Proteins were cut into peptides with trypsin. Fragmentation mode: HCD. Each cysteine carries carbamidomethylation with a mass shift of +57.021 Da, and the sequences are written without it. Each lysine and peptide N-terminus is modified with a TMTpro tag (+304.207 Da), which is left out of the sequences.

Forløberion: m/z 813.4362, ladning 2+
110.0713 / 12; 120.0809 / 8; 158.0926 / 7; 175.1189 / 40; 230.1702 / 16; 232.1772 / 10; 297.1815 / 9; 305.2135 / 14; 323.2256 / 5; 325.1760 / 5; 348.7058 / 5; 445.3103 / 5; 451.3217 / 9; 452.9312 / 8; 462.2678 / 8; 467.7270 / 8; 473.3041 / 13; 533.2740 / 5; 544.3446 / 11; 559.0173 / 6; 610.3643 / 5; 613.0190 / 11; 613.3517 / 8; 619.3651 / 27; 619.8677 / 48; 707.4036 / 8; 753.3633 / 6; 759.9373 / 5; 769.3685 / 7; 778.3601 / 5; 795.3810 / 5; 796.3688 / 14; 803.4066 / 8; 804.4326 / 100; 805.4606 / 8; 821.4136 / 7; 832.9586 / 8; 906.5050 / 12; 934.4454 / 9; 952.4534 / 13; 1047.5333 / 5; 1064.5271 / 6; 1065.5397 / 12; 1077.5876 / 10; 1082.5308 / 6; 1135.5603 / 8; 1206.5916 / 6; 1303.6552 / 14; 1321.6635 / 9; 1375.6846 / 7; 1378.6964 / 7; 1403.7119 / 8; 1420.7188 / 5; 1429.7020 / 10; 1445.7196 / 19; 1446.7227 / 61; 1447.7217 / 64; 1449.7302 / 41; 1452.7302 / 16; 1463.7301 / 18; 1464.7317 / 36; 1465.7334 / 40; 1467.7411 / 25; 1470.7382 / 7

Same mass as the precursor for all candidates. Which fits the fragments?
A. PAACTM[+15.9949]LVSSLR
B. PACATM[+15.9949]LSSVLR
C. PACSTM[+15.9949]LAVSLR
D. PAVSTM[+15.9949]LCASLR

Option A: PAACTM[+15.9949]LVSSLR. Matches (b and y ions) = 7 for A, 4 for B, 5 for C and 2 for D.

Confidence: fairly high, 90%
Next best: P[+15.9949]AACTMLVSSLR, very low, 5%
Fragment ions, taking the likeliest candidate:
- y1-NH3, 158.0926
- y1, 175.1189
- intact tag, 305.2135
- a2, 445.3103
- y4, 462.2678
- b2, 473.3041
- b3, 544.3446
- parent-H2O²⁺, 804.4326
- b6-H2O, 934.4454
- b6, 952.4534
- b7-H2O, 1047.5333
- y9-H2O, 1064.5271
- b7, 1065.5397
- y9, 1082.5308
- y10-H2O, 1135.5603
- y11-H2O, 1206.5916